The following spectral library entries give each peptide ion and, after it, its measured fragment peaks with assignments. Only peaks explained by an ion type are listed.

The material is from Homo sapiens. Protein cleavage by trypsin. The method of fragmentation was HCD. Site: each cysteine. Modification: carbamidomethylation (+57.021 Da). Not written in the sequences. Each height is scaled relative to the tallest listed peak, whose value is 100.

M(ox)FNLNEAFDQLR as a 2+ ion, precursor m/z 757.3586
175.1188, 17 (y1);
267.1170, 70 (a2);
288.2031, 16 (y2);
295.1114, 100 (b2);
409.1530, 36 (b3);
416.2657, 15 (y3);
531.2897, 23 (y4);
678.3638, 17 (y5);
749.4044, 67 (y6);
992.4808, 82 (y8);
1105.5574, 28 (y9);
1106.5612, 35 (y9 M+1);
1219.6177, 29 (y10)
How sure: 99%

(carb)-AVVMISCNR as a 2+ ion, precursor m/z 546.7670
186.1229, 10 (a2);
203.1203, 8 (int. VM-CO);
214.1180, 78 (b2);
231.1156, 7 (int. VM);
248.0687, 5 (int. SC);
285.1917, 7 (a3);
313.1858, 54 (b3);
444.2257, 9 (b4);
449.1906, 12 (y3);
519.1987, 4 (y4-NH3);
536.2234, 50 (y4);
649.3067, 65 (y5);
780.3469, 100 (y6);
879.4147, 51 (y7)
How sure: 99%